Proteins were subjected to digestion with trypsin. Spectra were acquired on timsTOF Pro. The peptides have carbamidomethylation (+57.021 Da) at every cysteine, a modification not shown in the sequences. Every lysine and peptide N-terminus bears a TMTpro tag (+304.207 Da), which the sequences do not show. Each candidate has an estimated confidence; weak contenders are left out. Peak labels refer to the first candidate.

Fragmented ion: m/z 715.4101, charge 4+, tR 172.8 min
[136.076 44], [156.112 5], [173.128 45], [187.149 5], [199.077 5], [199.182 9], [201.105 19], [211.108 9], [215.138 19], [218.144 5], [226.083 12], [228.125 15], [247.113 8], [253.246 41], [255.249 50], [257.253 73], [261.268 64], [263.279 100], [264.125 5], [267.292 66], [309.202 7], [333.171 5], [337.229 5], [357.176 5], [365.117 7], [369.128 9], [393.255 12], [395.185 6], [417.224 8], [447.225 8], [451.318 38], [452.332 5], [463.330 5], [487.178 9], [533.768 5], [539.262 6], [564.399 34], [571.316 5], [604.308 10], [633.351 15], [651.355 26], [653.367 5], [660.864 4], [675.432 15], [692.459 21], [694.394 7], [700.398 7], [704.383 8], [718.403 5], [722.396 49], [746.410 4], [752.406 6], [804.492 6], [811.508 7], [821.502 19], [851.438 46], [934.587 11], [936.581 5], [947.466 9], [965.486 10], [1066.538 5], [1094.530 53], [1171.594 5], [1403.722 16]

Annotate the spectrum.
y1 = 451.318 | y2 = 564.399 | y3 = 692.459 | y4 = 821.502 | y5 = 934.587 | b4 = 651.355 | b5 = 722.396 | b6 = 851.438 | b7 = 965.486 | b8 = 1094.530 | y3-NH3 = 675.432 | b4-H2O = 633.351 | b5-H2O = 704.383 | b7-H2O = 947.466 | b11-H2O = 1403.722 | internal NEI = 357.176 | Y immonium = 136.076

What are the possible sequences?
TTGSAENEILTVQYLLEQIK
Certainty: 0.99

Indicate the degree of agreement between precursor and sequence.
Theoretical m/z = 715.4056, thus error = +6.3 ppm.

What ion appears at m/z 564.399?
That peak, m/z 564.399, is y2: the last 2 residues (IK), charge 1+.

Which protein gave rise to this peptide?
Endoplasmic reticulum metallopeptidase 1 (H671_3g11312, A0A061I5Q7), residues 149 to 168 (other genes whose proteins hold it: 2).

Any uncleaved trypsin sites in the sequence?
No.